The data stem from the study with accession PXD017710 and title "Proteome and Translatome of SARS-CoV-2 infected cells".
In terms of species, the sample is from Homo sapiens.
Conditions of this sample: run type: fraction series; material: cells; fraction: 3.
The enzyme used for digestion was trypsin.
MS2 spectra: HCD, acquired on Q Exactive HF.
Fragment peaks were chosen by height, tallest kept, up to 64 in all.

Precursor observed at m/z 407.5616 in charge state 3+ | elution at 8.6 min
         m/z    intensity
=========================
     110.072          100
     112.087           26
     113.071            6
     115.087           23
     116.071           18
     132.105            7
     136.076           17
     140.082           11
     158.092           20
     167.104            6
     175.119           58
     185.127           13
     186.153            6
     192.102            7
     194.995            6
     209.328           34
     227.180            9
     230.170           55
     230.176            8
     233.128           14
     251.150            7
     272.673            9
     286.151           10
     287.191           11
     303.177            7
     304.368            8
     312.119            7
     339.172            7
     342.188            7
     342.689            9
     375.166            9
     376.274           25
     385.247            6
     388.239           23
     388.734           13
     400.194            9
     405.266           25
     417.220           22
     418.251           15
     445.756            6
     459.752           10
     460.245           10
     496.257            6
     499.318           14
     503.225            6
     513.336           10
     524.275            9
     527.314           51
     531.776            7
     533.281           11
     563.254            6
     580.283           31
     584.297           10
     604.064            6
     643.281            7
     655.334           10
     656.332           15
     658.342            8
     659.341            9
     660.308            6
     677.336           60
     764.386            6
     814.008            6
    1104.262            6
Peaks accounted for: y1+ +R at 175.12 | y2+ +Q at 303.18 | y3+ +N at 417.22 | y4+ +Y at 580.28 | y5+ +P at 677.34 | y5++ at 339.17 | b1+ +(tmt)-G at 287.19 | b2+ +T at 388.24 | b3++ +R at 272.67 | b6++ +PYN at 459.75 | y1-NH3+ at 158.09 | y2-NH3+ at 286.15 | y3-NH3+ at 400.19 | y4-NH3+ at 563.25 | y5-NH3+ at 660.31 | b3-NH3+ at 527.31 | int. PYN at 375.17 | int. PYNQ at 503.23 | immonium R-NH3 at 112.09 | immonium Y at 136.08 | intact tag at 230.17
Top hit: (tmt)-GTRPYNQR
Certainty: near certain
Modifications: a TMT 6/10/11-plex tag on the N-terminus
Calculated monoisotopic mass: 1219.6625 Da
Explained intensity: 45%
Backbone bonds with an ion: 7 of 7
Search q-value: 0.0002
Source protein: Plasmolipin (PLLP, Q9Y342)
Protein positions: 133-140
Protein's organism: Homo sapiens
Measured neutral mass: 1219.663 Da